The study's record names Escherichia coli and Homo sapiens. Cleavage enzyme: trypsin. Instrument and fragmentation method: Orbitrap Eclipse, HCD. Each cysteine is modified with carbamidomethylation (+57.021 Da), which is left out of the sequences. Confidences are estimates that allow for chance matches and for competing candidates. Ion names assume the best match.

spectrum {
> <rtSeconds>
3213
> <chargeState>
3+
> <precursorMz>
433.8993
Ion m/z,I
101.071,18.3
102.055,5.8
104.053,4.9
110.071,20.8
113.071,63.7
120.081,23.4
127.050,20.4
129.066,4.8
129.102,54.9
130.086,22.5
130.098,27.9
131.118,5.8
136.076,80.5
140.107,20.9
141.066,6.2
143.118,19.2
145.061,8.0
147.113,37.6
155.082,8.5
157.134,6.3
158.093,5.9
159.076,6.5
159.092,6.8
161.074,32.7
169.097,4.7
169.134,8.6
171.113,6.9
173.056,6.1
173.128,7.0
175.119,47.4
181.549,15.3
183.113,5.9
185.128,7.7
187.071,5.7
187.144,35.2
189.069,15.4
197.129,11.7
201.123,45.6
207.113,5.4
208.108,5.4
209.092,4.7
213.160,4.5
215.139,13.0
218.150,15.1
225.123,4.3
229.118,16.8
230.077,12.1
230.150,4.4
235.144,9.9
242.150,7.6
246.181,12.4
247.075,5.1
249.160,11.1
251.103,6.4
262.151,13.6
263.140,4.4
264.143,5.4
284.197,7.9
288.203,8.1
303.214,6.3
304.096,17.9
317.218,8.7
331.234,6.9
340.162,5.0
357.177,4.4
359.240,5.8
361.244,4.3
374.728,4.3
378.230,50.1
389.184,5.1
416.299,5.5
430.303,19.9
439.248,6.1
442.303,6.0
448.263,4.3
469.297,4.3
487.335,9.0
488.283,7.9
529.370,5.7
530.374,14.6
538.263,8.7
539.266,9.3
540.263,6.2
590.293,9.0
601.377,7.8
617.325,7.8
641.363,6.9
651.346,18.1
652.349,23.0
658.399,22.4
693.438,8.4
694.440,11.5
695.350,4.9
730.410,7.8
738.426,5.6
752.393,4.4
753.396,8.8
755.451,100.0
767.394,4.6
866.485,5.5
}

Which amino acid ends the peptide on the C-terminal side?
The residue is arginine (R).

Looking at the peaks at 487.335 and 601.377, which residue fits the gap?
The spacing comes out at 114.042. That corresponds to asparagine (N), residue mass 114.043.

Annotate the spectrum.
* 101.071 = imm Q
* 104.053 = imm M
* 158.093 = y1-NH3
* 161.074 = a2
* 175.119 = y1
* 189.069 = b2
* 303.214 = y2
* 304.096 = b3
* 340.162 = int(PGNA)
* 357.177 = int(DLQ)
* 378.230 = y7^2
* 416.299 = y3
* 487.335 = y4
* 601.377 = y5
* 658.399 = y6
* 738.426 = y7-NH3
* 755.451 = y7
* 866.485 = y8-NH3

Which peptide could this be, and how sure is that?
{"GMDLQPGNALKR": "99%"}

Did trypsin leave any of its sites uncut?
Number missed: 1, directly after K11.

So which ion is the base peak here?
Ion: y7. m/z: 755.451. Corresponds to the last 7 residues (PGNALKR), charge 1+.

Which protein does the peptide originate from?
Leucine-rich repeat-containing protein 47 (LRRC47, Q8N1G4, Homo sapiens), residues 343 to 354.

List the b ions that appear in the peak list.
b2 and b3.